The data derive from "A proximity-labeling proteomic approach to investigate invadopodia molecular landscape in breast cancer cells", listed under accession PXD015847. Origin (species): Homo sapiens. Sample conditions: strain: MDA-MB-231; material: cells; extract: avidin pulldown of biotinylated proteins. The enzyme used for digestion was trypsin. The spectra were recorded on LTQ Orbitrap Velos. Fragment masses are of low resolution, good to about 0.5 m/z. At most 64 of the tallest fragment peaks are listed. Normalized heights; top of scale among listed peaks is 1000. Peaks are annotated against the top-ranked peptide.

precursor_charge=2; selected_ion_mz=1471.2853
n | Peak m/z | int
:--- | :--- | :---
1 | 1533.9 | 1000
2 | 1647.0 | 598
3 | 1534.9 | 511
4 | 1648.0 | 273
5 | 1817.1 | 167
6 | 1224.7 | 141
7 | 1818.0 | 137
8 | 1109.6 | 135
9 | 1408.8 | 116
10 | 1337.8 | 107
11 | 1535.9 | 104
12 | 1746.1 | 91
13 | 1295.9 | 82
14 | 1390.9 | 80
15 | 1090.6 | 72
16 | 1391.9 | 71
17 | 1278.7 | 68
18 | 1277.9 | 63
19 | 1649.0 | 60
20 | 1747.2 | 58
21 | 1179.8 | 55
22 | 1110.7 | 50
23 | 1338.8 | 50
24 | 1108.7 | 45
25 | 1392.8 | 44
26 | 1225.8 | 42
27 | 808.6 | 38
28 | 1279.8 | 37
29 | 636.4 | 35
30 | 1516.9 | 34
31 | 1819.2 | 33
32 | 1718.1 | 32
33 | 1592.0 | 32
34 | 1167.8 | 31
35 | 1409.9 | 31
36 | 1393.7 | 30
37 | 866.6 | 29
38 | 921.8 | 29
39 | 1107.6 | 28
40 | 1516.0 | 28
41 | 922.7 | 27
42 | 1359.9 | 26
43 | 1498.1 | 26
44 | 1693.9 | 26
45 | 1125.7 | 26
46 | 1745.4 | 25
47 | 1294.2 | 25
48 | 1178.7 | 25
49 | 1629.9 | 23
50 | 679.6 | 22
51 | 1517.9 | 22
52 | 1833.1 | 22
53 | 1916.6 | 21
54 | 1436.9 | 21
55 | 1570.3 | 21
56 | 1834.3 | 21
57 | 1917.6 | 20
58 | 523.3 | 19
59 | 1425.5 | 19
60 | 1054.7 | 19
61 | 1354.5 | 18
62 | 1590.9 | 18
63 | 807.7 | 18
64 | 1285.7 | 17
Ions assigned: 679.6 y5, 1109.6 y9, 1224.7 y10 +D, 1337.8 y11 +I, 1436.9 y12 +V, 1533.9 y13 +P, 1647.0 y14 +L, 1746.1 y15 +V, 1817.1 y16 +A, 1294.2 y24++, 1125.7 b11, 1295.9 b13 +AV, 1408.8 b14 +L, 1718.1 b17 +PVI, 1833.1 b18 +D, 1516.0 y13-H2O, 1516.9 y13-NH3, 1629.9 y14-NH3, 523.3 b5-NH3, 636.4 b6-NH3, 808.6 b7-NH3, 1107.6 b11-H2O, 1108.7 b11-NH3, 1178.7 b12-H2O, 1179.8 b12-NH3, 1277.9 b13-H2O, 1278.7 b13-NH3, 1390.9 b14-H2O, 1110.7 y9 13C, 1225.8 y10 13C, 1279.8 b13-NH3 13C, 1338.8 y11 13C, 1409.9 b14 13C, 1517.9 y13-NH3 13C, 1534.9 y13 13C, 1648.0 y14 13C, 1747.2 y15 13C, 1818.0 y16 13C, 1834.3 b18 13C
Best hit: QILGQLD[+57.0215]GGSVAVLPVIDSTNQYLLDR, probability 35%